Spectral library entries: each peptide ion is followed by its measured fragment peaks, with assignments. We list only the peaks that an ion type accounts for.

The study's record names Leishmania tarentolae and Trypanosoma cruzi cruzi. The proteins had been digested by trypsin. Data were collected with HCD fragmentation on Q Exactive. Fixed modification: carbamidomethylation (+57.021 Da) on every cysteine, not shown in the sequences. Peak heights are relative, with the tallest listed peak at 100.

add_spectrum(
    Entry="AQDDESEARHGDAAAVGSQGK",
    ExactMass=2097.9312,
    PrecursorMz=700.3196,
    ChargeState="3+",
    peak_mz=[200.104, 183.077, 476.247, 950.429, 204.135, 788.429, 575.319, 771.379, 646.354, 315.130, 717.391, 147.113, 172.108, 892.915, 244.093, 315.167, 770.879, 835.401, 662.840, 332.193, 960.473, 419.226, 1097.539, 314.183, 298.104, 656.262, 231.061, 762.369],
    y=[100, 83, 51, 48, 40, 33, 24, 22, 22, 19, 17, 15, 15, 14, 13, 13, 13, 12, 11, 10, 10, 10, 10, 9, 8, 7, 7, 7],
    assignment=["b2", "b2-NH3", "y5", "y19^2", "y2", "y9", "y6", "y16^2 13C", "y7", "b3", "y8", "y1", "a2", "y18^2", "int. QD", "y3-NH3", "y16^2", "y17^2", "y14^2", "y3", "y11", "y4", "y12", "y3-H2O", "b3-NH3", "b12^2", "int. DD", "y16-NH3^2"]
)
Match confidence: 0.99

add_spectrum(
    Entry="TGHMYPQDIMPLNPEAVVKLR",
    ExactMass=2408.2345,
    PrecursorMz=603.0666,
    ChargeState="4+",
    peak_mz=[911.571, 590.238, 183.149, 325.187, 930.382, 211.144, 341.146, 1025.612, 427.176, 175.119, 1043.461, 201.124, 562.245, 296.134, 618.383, 416.299, 685.470, 456.231, 226.119, 815.360, 342.185, 229.118, 1235.735, 515.367],
    y=[100, 74, 72, 70, 56, 55, 38, 35, 30, 21, 19, 18, 17, 16, 14, 13, 13, 13, 11, 11, 11, 9, 9, 9],
    assignment=["y8", "b5", "int. PL-CO", "int. PLN", "b8", "int. PL", "int. PQD", "y9", "b4", "y1", "b9", "int. DI-CO", "a5", "b3", "y11^2", "y3", "y6", "int. MPLN", "int. PQ", "b7", "int. IMP", "int. DI", "y11", "y4"]
)
Match confidence: 0.99

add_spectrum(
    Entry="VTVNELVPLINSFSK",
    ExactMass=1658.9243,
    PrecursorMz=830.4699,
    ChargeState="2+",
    peak_mz=[905.508, 1004.572, 201.124, 129.102, 343.162, 244.093, 357.176, 183.113, 638.349, 282.181, 173.129, 1117.663, 120.081, 1360.746, 543.278, 214.119, 1246.709, 456.245, 582.286, 438.271, 468.246],
    y=[100, 27, 19, 17, 17, 16, 15, 15, 15, 14, 14, 12, 11, 9, 8, 8, 7, 7, 7, 7, 6],
    assignment=["y8", "y9", "b2", "y1-H2O", "int. VNE", "int. NE", "int. NEL", "b2-H2O", "b6-H2O", "b3-H2O", "a2", "y10", "Imm-F", "y12", "b5", "int. VN", "y11", "int. VNEL", "y5", "int. PLIN", "y4"]
)
Match confidence: 0.99